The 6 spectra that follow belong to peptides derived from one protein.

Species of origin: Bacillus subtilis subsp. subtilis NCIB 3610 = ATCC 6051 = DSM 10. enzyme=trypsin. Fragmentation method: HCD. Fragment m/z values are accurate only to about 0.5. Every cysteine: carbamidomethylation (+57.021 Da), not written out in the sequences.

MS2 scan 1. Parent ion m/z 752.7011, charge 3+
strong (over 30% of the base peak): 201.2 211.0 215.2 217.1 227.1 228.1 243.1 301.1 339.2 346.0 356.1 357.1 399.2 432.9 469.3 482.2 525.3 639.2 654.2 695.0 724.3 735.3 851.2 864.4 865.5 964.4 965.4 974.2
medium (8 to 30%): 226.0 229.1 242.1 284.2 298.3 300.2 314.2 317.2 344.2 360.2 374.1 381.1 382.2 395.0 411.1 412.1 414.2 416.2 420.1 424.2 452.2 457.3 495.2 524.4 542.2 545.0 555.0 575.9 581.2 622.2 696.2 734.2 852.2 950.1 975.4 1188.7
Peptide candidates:
1) DTFCITLNQNGQPISFCLK	firm, 99%
Explained peaks:
  864.4 y7
  851.2 b7
  654.2 y5
  525.3 y9(2+)
  865.5 y7 iso1
  346.0 b3-H2O
  217.1 b2
  852.2 b7 iso1
  242.1 y2-H2O
  284.2 y4(2+)
  420.1 y3

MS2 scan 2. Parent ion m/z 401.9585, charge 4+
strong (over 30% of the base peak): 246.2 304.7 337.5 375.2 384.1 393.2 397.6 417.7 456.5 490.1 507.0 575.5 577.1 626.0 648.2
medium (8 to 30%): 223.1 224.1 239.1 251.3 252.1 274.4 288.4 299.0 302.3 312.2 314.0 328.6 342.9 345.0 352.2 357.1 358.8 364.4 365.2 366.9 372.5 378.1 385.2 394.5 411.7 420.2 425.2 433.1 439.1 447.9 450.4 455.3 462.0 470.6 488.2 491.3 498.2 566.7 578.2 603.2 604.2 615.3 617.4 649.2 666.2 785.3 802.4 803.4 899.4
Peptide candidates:
1) QIITHLNHASDEAR	firm, 99%
Explained peaks:
  577.1 y5
  393.2 y7(2+)
  246.2 y2
  384.1 y10(3+)
  575.5 y10(2+)
  648.2 y6
  375.2 y3
  417.7 y11(3+)
  626.0 y11(2+)
  490.1 y4
  507.0 y9(2+)
  397.6 p-H2O(4+)
  578.2 y5 iso1
  224.1 b2-H2O
  899.4 y8
  357.1 y3-H2O
  450.4 y8(2+)
  649.2 y6 iso1
  785.3 y7

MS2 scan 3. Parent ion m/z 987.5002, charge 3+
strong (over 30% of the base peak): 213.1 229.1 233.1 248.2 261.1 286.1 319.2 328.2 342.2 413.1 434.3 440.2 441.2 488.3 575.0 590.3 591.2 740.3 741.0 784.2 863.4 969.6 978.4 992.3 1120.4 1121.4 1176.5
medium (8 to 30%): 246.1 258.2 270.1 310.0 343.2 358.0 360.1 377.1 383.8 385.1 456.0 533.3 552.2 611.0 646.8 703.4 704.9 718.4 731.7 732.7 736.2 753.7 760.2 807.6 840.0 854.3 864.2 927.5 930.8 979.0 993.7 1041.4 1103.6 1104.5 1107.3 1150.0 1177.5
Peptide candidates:
1) VLDIGAGAGHTALAFSPYVQECIGVDATK	firm, 99%
Explained peaks:
  328.2 b3
  992.3 y9
  590.3 y6
  863.4 y8
  1120.4 y10
  434.3 y4
  213.1 b2
  1121.4 y10 iso1
  248.2 y2
  740.3 y13(2+)
  591.2 y6 iso1
  784.2 y14(2+)
  319.2 y3
  1176.5 b13
  703.4 y7
  533.3 y5
  864.2 y8 iso1
  1177.5 b13 iso1

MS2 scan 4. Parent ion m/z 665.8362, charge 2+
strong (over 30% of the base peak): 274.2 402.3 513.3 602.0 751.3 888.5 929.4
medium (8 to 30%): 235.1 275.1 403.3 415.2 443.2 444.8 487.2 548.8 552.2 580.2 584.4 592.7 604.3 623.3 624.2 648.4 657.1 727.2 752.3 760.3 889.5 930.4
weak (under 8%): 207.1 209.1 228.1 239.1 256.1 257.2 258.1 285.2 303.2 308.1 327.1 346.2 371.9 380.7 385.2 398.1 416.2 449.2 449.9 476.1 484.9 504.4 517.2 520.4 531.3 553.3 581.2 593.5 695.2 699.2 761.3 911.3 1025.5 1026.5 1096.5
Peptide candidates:
1) YAAHHFSDVRK	firm, 99%
Explained peaks:
  402.3 y3
  888.5 y7
  929.4 b8
  751.3 y6
  513.3 y8(2+)
  443.2 b4
  444.8 y7(2+)
  415.2 a4
  657.1 p-H2O(2+)
  548.8 y9(2+)
  403.3 y3 iso1
  580.2 b5
  604.3 y5
  889.5 y7 iso1
  235.1 b2
  930.4 b8 iso1
  584.4 y10(2+)
  752.3 y6 iso1
  727.2 b6
  207.1 a2
  1025.5 y8
  303.2 y2
  517.2 y4
  1096.5 y9
  581.2 b5 iso1
  285.2 y2-H2O
  385.2 y3-NH3
  1026.5 y8 iso1
  911.3 b8-H2O

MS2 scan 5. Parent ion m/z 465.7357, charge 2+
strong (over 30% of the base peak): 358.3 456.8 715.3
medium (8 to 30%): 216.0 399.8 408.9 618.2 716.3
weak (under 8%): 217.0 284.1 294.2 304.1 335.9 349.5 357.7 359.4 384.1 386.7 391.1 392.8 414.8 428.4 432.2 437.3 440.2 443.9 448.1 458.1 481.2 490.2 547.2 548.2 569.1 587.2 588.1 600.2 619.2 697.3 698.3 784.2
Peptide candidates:
1) GGTPADREK	firm, 99%
Explained peaks:
  358.3 y6(2+)
  715.3 y6
  456.8 p-H2O(2+)
  399.8 y7-H2O(2+)
  618.2 y5
  716.3 y6 iso1
  408.9 y7(2+)
  216.0 b3
  547.2 y4
  432.2 y3
  619.2 y5 iso1
  697.3 y6-H2O
  548.2 y4 iso1
  384.1 b5

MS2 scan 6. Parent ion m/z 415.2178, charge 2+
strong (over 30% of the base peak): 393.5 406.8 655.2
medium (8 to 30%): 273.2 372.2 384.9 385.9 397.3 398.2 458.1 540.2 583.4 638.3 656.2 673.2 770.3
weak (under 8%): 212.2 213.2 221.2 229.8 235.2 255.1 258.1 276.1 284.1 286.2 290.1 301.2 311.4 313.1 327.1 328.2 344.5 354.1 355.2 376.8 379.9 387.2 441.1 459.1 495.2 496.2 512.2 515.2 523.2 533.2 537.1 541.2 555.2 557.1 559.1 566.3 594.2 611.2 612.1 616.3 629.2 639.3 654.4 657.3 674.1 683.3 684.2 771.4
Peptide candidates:
1) RGGTPADR	firm, 99%
Explained peaks:
  655.2 b7
  673.2 y7
  372.2 b4
  540.2 b6
  638.3 b7-NH3
  458.1 y4
  674.1 y7 iso1
  616.3 y6
  355.2 b4-NH3
  639.3 b7-NH3 iso1
  523.2 b6-NH3
  354.1 b4-H2O
  290.1 y2
  559.1 y5
  459.1 y4 iso1

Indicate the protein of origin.
Uncharacterized methyltransferase YcgJ (ycgJ, O31474).

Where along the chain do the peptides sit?
VLDIGAGAGHTALAFSPYVQECIGVDATK (41-69), YAAHHFSDVRK (111-121), RGGTPADR (202-209), GGTPADREK (203-211), QIITHLNHASDEAR (212-225), DTFCITLNQNGQPISFCLK (226-244).

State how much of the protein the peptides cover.
Coverage 33% (83/253 residues).